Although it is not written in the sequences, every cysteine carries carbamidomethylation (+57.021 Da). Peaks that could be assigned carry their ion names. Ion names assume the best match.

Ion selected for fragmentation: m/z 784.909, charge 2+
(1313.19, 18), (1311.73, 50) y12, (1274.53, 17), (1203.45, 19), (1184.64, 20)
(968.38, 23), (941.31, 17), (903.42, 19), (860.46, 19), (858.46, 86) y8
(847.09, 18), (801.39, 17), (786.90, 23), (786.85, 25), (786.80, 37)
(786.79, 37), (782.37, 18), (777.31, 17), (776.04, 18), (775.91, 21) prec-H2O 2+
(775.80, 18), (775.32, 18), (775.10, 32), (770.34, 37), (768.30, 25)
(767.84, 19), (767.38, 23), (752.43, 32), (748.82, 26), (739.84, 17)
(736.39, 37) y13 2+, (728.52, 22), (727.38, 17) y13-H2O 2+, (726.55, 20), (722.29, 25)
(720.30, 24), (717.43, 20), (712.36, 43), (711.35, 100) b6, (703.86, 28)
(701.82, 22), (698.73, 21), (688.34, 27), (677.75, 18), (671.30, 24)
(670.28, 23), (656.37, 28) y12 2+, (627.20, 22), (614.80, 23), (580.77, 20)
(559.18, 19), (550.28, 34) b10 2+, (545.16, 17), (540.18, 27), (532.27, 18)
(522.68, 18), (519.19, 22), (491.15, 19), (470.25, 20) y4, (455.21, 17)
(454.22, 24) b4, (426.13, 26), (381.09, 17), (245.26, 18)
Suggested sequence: PCPVTRPPPPPEPK (0.40)
Neutral mass: 1567.803 Da

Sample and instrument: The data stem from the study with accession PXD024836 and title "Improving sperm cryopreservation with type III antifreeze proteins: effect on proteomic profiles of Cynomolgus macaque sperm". Experimental condition: organism: Macaca fascicularis; material: sperm. The peptides result from digestion with trypsin. Instrument for these spectra: timsTOF Pro.